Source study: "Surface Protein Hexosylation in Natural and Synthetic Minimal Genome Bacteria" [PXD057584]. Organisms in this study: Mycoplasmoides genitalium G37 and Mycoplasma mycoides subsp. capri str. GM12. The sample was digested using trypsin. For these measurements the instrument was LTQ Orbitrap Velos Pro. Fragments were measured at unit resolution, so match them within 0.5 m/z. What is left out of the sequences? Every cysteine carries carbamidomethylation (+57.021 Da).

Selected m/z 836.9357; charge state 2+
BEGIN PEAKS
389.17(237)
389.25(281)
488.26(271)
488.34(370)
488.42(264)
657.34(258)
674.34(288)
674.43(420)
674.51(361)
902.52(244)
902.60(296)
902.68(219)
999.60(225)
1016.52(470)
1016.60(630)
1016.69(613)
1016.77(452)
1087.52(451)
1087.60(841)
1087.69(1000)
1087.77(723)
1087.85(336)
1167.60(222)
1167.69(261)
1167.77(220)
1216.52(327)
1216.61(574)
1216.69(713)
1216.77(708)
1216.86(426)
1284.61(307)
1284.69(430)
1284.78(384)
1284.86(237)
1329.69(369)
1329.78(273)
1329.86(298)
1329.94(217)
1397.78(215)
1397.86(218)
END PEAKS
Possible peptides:
1) DDILEANDLSVVIEK (0.99)
Modifications: none | Molecular formula: C72H121N17O28 | Calculated mass: 1671.8567 Da | Mass error: +0.1 ppm | From protein: Protein translocase subunit SecA (secA, Q6MUE3) | Neutral mass: 1671.857 Da
What each peak is: y10 (1087.69), y11 (1216.69), y9 (1016.60), b12 (1284.69), y6 (674.43), y4 (488.34), y12 (1329.69), y8 (902.60), y3 (389.25), b11-H2O (1167.69), b6 (657.34), b9 (999.60), b13 (1397.86)